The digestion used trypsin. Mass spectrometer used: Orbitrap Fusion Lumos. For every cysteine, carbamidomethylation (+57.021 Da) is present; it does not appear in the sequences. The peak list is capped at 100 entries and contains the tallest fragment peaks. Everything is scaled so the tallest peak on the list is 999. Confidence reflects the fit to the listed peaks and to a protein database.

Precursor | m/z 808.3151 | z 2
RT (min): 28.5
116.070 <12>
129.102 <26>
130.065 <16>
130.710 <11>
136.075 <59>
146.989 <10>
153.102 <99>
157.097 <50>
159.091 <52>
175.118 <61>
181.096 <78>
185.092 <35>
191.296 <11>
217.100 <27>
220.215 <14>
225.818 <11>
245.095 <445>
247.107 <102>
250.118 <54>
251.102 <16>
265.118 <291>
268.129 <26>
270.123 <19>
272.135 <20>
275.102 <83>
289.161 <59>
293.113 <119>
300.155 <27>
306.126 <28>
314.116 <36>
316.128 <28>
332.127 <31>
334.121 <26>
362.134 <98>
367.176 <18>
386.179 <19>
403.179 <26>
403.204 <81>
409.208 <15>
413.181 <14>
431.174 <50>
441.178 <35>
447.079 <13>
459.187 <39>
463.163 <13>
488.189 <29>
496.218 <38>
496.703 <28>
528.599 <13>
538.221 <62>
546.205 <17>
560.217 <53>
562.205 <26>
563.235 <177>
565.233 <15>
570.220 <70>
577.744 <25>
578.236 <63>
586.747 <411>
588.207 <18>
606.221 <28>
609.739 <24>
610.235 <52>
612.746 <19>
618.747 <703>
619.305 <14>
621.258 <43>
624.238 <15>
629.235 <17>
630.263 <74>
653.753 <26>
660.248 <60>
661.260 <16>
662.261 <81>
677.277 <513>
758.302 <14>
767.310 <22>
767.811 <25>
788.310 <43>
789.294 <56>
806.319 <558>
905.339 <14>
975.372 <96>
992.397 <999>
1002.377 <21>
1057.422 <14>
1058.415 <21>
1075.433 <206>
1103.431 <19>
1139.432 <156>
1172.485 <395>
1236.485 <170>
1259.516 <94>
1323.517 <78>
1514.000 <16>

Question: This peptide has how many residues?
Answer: Length: 12 residues.

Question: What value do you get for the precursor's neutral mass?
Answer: (m/z − 1.00728) × 2 = 1614.616 Da.

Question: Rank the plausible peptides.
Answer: EYSPM(+15.99)WENCNNR [99%]

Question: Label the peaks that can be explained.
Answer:
ion	m/z
immonium Y	136.075
int(SP-CO)	157.097
immonium W	159.091
y1	175.118
int(SP)	185.092
int(PM(+15.99)-CO)	217.100
int(PM(+15.99))	245.095
int(YS)	251.102
a2	265.118
y2-NH3	272.135
b2-H2O	275.102
y2	289.161
b2	293.113
int(M(+15.99)W-CO)	306.126
int(SPM(+15.99)-H2O)	314.116
int(WE)	316.128
int(SPM(+15.99))	332.127
int(M(+15.99)W)	334.121
b3-H2O	362.134
y3-NH3	386.179
y3	403.204
int(PM(+15.99)W)	431.174
b4-H2O	459.187
int(M(+15.99)WE)	463.163
y7-NH3^2	488.189
y7^2	496.703
y8-CH4SO^2	538.221
y4-NH3	546.205
int(PM(+15.99)WE)	560.217
y4	563.235
y8^2	570.220
y9-CH4SO^2	586.747
b5-H2O	606.221
y9-H2O^2	609.739
y9-NH3^2	610.235
y9^2	618.747
b5	624.238
y10-CH4SO^2	630.263
y10-NH3^2	653.753
y5-NH3	660.248
y10^2	662.261
y5	677.277
y6-H2O	788.310
y6-NH3	789.294
y6	806.319
y7-NH3	975.372
y7	992.397
y8-CH4SO	1075.433
y8	1139.432
y9-CH4SO	1172.485
y9	1236.485
y10-CH4SO	1259.516
y10	1323.517